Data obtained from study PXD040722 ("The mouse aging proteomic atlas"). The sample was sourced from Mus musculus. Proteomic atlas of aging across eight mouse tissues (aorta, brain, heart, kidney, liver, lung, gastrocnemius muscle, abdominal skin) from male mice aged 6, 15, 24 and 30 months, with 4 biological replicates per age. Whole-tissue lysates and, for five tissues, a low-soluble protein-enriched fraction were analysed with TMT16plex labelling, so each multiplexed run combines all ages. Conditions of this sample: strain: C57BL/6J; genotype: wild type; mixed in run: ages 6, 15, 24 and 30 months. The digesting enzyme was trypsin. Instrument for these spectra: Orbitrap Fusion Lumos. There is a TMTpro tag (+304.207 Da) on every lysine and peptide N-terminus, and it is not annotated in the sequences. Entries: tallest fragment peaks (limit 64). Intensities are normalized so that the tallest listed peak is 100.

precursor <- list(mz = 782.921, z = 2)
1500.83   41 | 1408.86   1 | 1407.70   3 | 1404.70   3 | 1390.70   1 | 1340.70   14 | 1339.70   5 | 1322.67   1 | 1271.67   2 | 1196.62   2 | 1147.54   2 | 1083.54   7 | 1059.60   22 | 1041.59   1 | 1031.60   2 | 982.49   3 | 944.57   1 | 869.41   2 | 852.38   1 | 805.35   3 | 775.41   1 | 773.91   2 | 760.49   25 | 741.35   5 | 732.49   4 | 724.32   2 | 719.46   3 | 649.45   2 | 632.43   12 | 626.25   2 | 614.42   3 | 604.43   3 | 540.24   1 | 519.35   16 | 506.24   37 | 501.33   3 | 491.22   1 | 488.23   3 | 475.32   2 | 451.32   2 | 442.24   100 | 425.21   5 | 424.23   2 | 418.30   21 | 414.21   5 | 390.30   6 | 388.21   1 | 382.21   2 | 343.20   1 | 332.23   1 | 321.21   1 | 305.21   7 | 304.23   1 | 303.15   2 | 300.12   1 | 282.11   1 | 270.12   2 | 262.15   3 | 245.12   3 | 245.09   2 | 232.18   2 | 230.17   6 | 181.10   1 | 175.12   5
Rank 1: LTIQPSDPM[Oxidation]SR [70%] / LTIQPSDP[Oxidation]MSR [30%]
Source protein: Cadherin-16 (Cdh16, O88338)
Location: 586-596
Precursor neutral mass: 1563.827 Da
Peak labels (top candidate):
175.12  y1
245.09  int. PM[Oxidation]
245.12  y2-NH3
262.15  y2
282.11  int. PSD-H2O
300.12  int. PSD
305.21  whole tag
343.20  int. TIQ
390.30  a1
418.30  b1
442.24  y4-CH4SO
488.23  y4-H2O
501.33  b2-H2O
506.24  y4
519.35  b2
604.43  a3
614.42  b3-H2O
632.43  b3
732.49  a4
741.35  y7-CH4SO
760.49  b4
773.91  p-H2O^2
805.35  y7
869.41  y8-CH4SO
944.57  b6
982.49  y9-CH4SO
1031.60  a7
1041.59  b7-H2O
1059.60  b7
1083.54  y10-CH4SO
1147.54  y10